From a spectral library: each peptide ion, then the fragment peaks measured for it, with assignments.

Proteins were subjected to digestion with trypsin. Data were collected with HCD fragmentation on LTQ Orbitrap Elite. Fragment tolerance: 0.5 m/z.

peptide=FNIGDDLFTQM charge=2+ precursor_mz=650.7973
mz 119.15 abund 147
mz 120.10 abund 999
mz 121.08 abund 51
mz 133.09 abund 104 <y1-NH3>
mz 150.12 abund 370 <y1>
mz 167.10 abund 74
mz 195.11 abund 78
mz 200.19 abund 60
mz 212.14 abund 82
mz 213.12 abund 92
mz 215.15 abund 50
mz 217.16 abund 152
mz 228.17 abund 69
mz 229.18 abund 64
mz 230.16 abund 465
mz 231.17 abund 166
mz 234.17 abund 83 <a2>
mz 243.14 abund 51
mz 245.12 abund 130 <b2-NH3>
mz 249.15 abund 68
mz 260.16 abund 496 <y2-H2O>
mz 261.14 abund 498 <y2-NH3>
mz 262.15 abund 765 <b2>
mz 263.09 abund 68
mz 278.15 abund 209 <y2>
mz 288.12 abund 73
mz 301.11 abund 155
mz 318.15 abund 63
mz 330.23 abund 96
mz 344.17 abund 91
mz 359.19 abund 80
mz 362.19 abund 176 <y3-NH3>
mz 373.23 abund 65
mz 375.25 abund 88 <b3>
mz 376.26 abund 63
mz 379.18 abund 147 <y3>
mz 383.20 abund 55
mz 401.18 abund 182
mz 477.24 abund 53
mz 484.24 abund 55
mz 491.26 abund 60
mz 498.24 abund 57
mz 503.44 abund 89
mz 508.28 abund 59 <y4-H2O>
mz 514.28 abund 50
mz 520.30 abund 52
mz 530.25 abund 97 <b5-NH3>
mz 548.26 abund 85
mz 611.31 abund 65
mz 627.26 abund 81
mz 628.33 abund 56
mz 631.33 abund 53
mz 644.35 abund 73 <b6-H2O>
mz 645.30 abund 104 <b6-NH3>
mz 662.35 abund 117 <b6>
mz 730.41 abund 75
mz 740.38 abund 52
mz 747.40 abund 76 <a7>
mz 758.40 abund 261 <b7-NH3>
mz 759.38 abund 104 <b7-NH3 iso1>
mz 775.40 abund 147 <b7>
mz 776.41 abund 51 <b7 iso1>
mz 905.48 abund 96 <b8-NH3>
mz 922.52 abund 54 <b8>
Confidence: 0.99